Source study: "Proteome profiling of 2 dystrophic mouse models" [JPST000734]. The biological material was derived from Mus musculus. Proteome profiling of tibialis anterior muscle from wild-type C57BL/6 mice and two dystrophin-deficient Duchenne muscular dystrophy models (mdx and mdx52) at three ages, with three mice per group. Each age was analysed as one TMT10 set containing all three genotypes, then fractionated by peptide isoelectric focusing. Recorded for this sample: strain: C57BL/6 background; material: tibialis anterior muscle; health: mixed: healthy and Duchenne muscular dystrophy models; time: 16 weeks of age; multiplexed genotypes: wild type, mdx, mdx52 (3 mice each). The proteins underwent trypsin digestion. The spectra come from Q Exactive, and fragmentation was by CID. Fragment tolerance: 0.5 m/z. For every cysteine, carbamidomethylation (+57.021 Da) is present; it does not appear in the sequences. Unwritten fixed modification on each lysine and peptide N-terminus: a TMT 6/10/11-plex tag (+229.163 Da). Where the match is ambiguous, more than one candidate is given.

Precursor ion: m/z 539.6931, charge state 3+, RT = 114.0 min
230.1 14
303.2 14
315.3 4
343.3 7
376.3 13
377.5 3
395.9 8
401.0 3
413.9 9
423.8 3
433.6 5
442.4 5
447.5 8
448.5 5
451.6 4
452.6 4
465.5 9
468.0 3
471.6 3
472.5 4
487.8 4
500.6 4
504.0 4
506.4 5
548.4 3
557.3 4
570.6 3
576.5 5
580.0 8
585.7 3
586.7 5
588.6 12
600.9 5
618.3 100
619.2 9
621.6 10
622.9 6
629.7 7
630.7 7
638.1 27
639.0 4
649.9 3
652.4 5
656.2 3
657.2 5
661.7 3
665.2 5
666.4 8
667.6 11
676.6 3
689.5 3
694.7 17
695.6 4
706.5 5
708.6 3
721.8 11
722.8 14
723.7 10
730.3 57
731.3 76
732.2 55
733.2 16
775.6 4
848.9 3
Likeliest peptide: GATLAALGKK, good, 90%
PTMs: only the fixed ones
Elemental formula: C65[13C]12H136N15[15N]3O18
Precursor mass error: -1.2 ppm
Explained intensity: 7%
Backbone bonds with an ion: 2 of 9
Source protein: Kelch domain containing 7B (Klhdc7b, A0A286YD60)
Organism: Mus musculus
Annotation:
230.1  b3²⁺
376.3  y1
580.0  y7²⁺
621.6  b9²⁺ or y8-H2O²⁺